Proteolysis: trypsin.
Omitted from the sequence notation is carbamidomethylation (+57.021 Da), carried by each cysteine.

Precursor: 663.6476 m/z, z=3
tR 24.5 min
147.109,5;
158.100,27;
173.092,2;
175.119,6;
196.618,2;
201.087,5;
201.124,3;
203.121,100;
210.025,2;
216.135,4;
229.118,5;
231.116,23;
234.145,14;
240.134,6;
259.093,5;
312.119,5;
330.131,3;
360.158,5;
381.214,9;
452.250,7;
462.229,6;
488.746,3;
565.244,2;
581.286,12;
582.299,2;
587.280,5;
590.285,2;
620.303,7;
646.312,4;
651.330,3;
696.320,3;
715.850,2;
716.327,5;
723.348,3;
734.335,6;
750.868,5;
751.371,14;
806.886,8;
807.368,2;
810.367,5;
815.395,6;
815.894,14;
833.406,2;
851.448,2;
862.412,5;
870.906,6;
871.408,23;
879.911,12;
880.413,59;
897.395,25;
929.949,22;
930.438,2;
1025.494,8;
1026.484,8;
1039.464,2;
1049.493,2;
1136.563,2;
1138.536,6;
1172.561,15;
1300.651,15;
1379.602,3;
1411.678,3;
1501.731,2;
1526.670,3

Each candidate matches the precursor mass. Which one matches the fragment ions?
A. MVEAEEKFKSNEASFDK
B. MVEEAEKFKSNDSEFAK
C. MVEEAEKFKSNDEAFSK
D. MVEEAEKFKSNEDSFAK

(C)

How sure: 99%
Peak annotations:
int EA-CO	173.09
int EA	201.09
int VE-CO	201.12
a2	203.12
y2-H2O	216.14
int VE	229.12
b2	231.12
y2	234.15
int EE	259.09
int EEA-H2O	312.12
int EEA	330.13
b3	360.16
y3	381.21
y4	452.25
y5	581.29
b10++	590.29
y6	696.32
y13++	750.87
y14-NH3++	806.89
y7	810.37
y14++	815.40
y15-H2O++	870.91
y15-NH3++	871.41
y15++	879.91
y8	897.40
y9	1025.49
y10	1172.56
y11	1300.65
y12-H2O	1411.68